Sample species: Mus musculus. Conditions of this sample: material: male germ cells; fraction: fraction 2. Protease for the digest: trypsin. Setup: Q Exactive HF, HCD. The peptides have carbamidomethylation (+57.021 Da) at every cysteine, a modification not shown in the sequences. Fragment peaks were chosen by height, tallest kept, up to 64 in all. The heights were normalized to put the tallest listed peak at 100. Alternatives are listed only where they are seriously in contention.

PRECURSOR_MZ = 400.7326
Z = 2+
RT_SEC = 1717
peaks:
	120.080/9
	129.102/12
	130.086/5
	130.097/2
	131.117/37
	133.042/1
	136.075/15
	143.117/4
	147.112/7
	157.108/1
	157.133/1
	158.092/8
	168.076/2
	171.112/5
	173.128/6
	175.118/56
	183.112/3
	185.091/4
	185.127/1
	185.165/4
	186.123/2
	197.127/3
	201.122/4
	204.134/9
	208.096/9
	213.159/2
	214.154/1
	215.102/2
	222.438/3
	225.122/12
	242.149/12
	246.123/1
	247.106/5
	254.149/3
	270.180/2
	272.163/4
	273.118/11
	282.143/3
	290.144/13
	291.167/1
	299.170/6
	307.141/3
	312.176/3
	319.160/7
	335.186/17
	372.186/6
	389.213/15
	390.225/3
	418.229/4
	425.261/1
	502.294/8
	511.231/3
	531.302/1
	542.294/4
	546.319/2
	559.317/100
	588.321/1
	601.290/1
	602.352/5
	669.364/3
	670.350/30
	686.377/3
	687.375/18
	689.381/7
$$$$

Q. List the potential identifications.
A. LQGLVDR (almost certain, 99%)

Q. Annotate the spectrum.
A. {"143.117": "int(GL-CO)", "157.108": "y1-H2O", "158.092": "y1-NH3", "171.112": "int(GL)", "175.118": "y1", "185.165": "int(LV-CO)", "213.159": "int(LV)", "214.154": "a2", "215.102": "int(VD)", "225.122": "b2-NH3", "242.149": "b2", "270.180": "int(GLV)", "273.118": "y2-NH3", "282.143": "b3-NH3", "290.144": "y2", "299.170": "b3", "335.186": "y6-H2O 2+", "372.186": "y3-NH3", "389.213": "y3", "502.294": "y4", "542.294": "y5-NH3", "559.317": "y5", "669.364": "y6-H2O", "670.350": "y6-NH3", "687.375": "y6"}